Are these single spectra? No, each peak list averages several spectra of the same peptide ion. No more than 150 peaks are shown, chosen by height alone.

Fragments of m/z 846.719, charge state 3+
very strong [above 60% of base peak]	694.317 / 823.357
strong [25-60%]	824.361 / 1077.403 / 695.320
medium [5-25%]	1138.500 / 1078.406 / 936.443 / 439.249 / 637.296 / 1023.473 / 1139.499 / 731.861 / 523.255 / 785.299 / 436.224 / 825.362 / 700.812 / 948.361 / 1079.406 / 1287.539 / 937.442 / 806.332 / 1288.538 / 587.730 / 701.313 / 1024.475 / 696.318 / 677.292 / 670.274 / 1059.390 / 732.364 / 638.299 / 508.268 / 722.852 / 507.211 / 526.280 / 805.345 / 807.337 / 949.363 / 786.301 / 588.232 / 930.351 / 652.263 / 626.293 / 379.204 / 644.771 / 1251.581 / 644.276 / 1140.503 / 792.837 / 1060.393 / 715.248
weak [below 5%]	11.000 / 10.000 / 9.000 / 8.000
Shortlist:
#1 SGAFGSYDYEPLLDSLEGNSGFGR: 99%
Modifications: none
Molecular formula: C112H160N28O40
Explained intensity: 89%
Cleavages seen: 15 of 23
Order taken from the database: S1-S6, P11-L12, F22-R24
What each peak is: y3 at 379.204 | y4 at 436.224 | y5 at 523.255 | y6 at 637.296 | y7 at 694.317 | y8 at 823.357 | y9 at 936.443 | y10 at 1023.473 | y11 at 1138.500 | y12 at 1251.581 | y12^2 at 626.293 | b6 at 507.211 | b7 at 670.274 | b8 at 785.299 | b9 at 948.361 | b10 at 1077.403 | b12 at 1287.539 | y7-17 at 677.292 | y8-18 at 805.345 | y8-17 at 806.332 | y14-17^2 at 722.852 | b7-18 at 652.263 | b9-18 at 930.351 | b10-18 at 1059.390 | PLLD internal at 439.249 | PLLDS internal at 526.280 | y6+i at 638.299 | y7+i at 695.320 | y7+2i at 696.318 | b8+i at 786.301 | y8-17+i at 807.337 | y8+i at 824.361 | y8+2i at 825.362 | y9+i at 937.442 | b9+i at 949.363 | y10+i at 1024.475 | b10-18+i at 1060.393 | b10+i at 1078.406 | b10+2i at 1079.406 | y11+i at 1139.499 | y11+2i at 1140.503 | b12+i at 1288.538

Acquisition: This one is from Zea mays. Fragmentation | CID.